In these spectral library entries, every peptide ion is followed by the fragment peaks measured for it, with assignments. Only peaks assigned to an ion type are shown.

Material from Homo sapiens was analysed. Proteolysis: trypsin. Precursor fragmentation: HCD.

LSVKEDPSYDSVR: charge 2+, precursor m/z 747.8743
102.056 37 imm(E)
112.087 30 imm(R-NH3)
136.076 140 imm(Y)
158.093 34 y(1)-NH3
173.129 82 a(2)
175.119 255 y(1)
183.113 53 b(2)-H2O
185.093 48 internal PS
201.124 130 b(2)
228.171 94 internal VK
240.134 80 internal KE-H2O
258.146 33 internal KE
282.183 45 b(3)-H2O
355.159 28 y(6)-NH3^2
361.220 200 y(3)
373.175 81 internal KED
463.183 37 internal DPSY
539.321 28 b(5)-H2O
557.328 41 b(5)
598.285 82 y(10)^2
672.363 56 b(6)
726.340 48 y(6)
823.395 999 y(7)
938.424 133 y(8)
1049.449 28 y(9)-H2O
1067.465 188 y(9)
1195.565 73 y(10)
ID confidence: 99%

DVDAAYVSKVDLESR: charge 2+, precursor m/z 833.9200
102.055 166 imm(E)
112.087 100 imm(R-NH3)
136.076 999 imm(Y)
158.092 58 y(1)-NH3
159.076 62 internal DA-CO
175.119 480 y(1)
187.072 190 internal DA
187.107 606 a(2)
207.112 136 internal AY-CO
215.103 280 b(2)
216.134 99 internal SK
217.082 55 internal ES
235.108 118 internal AY
235.143 254 internal YV-CO
258.108 197 internal DAA
262.150 356 y(2)
263.138 225 internal YV
286.139 59 internal VDA
330.129 502 b(3)
334.174 58 internal AYV
401.168 260 b(4)
444.208 105 a(5)
472.201 219 b(5)
504.279 334 y(4)
619.301 101 y(5)
635.263 51 b(6)
718.372 205 y(6)
846.461 165 y(7)
933.499 616 y(8)
1032.572 358 y(9)
1195.635 328 y(10)
1266.649 140 y(11)
ID confidence: 99%

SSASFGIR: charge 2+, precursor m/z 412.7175
120.081 49 imm(F)
131.082 61 internal SA-CO
147.077 372 a(2)
157.061 268 b(2)-H2O
158.093 21 y(1)-NH3
159.077 102 internal SA
175.072 360 b(2)
175.119 144 y(1)
228.098 319 b(3)-H2O
246.108 31 b(3)
288.204 46 y(2)
315.130 45 b(4)-H2O
328.198 22 y(3)-NH3
333.141 34 b(4)
345.225 327 y(3)
475.268 19 y(4)-NH3
492.293 431 y(4)
561.316 18 y(5)-H2O
579.326 832 y(5)
632.355 58 y(6)-H2O
650.363 999 y(6)
719.383 37 y(7)-H2O
737.395 80 y(7)
ID confidence: 99%

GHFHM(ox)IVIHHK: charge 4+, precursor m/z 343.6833
110.072 999 imm(H)
120.081 136 imm(F)
129.103 128 y(1)-H2O
130.086 103 y(1)-NH3
142.590 28 y(2)^2
147.113 75 y(1)
167.093 131 a(2)
195.088 179 b(2)
240.112 78 b(4)^2
257.140 42 internal HF-CO
266.161 104 y(2)-H2O
275.126 114 internal HH
284.172 112 y(2)
285.135 48 internal HF
313.629 57 b(5)^2
317.193 44 y(5)^2
327.684 36 parent-CH4SO^4
327.935 39 parent-CH4SO^4 isotope
350.219 33 internal VIH
370.169 45 b(6)^2
388.208 43 internal IHH
403.220 32 y(3)-H2O
421.233 77 y(3)
451.218 39 a(4)
479.217 59 b(4)
534.318 58 y(4)
562.252 33 b(5)-CH4SO
633.383 47 y(5)
ID confidence: 99%